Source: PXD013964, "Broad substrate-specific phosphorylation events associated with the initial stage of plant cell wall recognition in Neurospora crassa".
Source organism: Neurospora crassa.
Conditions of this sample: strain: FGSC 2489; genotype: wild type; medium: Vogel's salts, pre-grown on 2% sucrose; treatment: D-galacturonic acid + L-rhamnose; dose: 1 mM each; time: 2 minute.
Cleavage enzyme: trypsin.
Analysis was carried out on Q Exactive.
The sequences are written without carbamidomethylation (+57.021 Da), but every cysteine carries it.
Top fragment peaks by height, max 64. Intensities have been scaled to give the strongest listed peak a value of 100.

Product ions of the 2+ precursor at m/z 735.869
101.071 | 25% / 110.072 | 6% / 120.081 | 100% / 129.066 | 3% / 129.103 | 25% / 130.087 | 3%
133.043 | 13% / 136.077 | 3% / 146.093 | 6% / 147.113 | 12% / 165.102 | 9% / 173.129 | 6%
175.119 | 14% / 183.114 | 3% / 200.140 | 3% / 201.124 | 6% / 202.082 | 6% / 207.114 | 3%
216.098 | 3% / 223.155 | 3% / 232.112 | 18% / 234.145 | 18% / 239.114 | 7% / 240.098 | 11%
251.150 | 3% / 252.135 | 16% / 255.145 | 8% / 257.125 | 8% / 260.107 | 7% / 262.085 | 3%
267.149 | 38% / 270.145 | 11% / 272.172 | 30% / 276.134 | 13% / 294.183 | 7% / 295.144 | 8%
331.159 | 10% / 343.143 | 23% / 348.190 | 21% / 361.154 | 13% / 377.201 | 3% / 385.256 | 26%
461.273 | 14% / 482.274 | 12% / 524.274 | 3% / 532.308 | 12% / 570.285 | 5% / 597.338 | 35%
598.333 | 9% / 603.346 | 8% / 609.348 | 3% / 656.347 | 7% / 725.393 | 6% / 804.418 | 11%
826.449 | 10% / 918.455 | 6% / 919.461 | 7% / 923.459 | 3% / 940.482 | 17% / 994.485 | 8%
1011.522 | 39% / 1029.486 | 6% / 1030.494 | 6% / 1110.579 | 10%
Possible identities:
- VTCVANTQPDIPR 99%
Modified residues: only the fixed ones
Elemental formula: C61H103N19O21S
Calculated monoisotopic mass: 1469.7297 Da
Matched intensity: 39%
Backbone bonds with an ion: 10 of 12
Taxon: Neurospora crassa
Neutral mass: 1469.723 Da
Assignments: imm. Q (101.071); imm. C(cam) (133.043); a2 (173.129); y1 (175.119); b2-H2O (183.114); b2 (201.124); y2-NH3 (255.145); y2 (272.172); b3-H2O (343.143); b3 (361.154); y3 (385.256); y4-H2O (482.274); y5 (597.338); y6 (725.393); y7 (826.449); y8-NH3 (923.459); y8 (940.482); y9-NH3 (994.485); y9 (1011.522); y10 (1110.579)